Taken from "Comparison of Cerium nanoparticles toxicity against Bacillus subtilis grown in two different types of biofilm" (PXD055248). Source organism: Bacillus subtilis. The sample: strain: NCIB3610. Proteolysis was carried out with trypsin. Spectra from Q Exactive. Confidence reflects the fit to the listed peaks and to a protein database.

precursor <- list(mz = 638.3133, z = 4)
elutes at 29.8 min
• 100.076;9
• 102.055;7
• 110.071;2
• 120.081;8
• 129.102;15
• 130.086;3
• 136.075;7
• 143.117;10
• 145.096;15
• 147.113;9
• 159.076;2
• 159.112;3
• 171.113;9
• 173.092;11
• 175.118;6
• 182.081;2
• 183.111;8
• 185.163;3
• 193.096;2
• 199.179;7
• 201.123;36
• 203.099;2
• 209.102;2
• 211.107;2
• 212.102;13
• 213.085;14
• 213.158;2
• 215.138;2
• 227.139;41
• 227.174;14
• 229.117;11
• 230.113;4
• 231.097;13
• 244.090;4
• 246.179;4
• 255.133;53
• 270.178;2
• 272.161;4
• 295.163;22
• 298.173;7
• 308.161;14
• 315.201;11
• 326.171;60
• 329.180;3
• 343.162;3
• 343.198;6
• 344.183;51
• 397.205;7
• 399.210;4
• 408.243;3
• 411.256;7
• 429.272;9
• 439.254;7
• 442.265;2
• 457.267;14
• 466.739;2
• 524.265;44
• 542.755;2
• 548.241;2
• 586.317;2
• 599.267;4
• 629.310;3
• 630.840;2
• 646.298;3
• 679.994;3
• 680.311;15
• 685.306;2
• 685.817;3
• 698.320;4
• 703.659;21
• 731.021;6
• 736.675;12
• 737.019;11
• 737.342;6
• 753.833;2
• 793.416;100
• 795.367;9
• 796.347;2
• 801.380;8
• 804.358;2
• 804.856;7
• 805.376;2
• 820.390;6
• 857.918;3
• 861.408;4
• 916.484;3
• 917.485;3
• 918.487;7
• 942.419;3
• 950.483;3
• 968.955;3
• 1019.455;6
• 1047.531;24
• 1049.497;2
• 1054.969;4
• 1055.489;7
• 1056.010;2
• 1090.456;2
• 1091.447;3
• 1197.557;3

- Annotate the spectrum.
  m/z 175.118: y(1) +R
m/z 399.210: y(3) +HS
m/z 942.419: y(8)
m/z 1197.557: y(11) +PAS
m/z 599.267: y(11)²⁺
m/z 685.306: y(13)²⁺ +AT
m/z 753.833: y(14)²⁺ +H
m/z 804.358: y(15)²⁺ +T
m/z 968.955: y(18)²⁺ +SEI
m/z 646.298: y(18)³⁺
m/z 1019.455: y(19)²⁺ +T
m/z 679.994: y(19)³⁺
m/z 703.659: y(20)³⁺ +A
m/z 736.675: y(21)³⁺ +V
m/z 173.092: b(2) +AT
m/z 230.113: b(3) +G
m/z 343.198: b(4) +L
m/z 442.265: b(5) +V
m/z 950.483: b(20)²⁺
m/z 795.367: y(15)-H2O²⁺
m/z 212.102: b(3)-H2O
m/z 145.096: a(2)
m/z 315.201: a(4)
m/z 102.055: imm. E
m/z 110.071: imm. H
m/z 120.081: imm. F

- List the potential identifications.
  ATGLVATSEITHATPASFGSHDHSR, probability 99%

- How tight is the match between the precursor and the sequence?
  Using the theoretical m/z of 638.3137, one obtains an error of -0.7 ppm.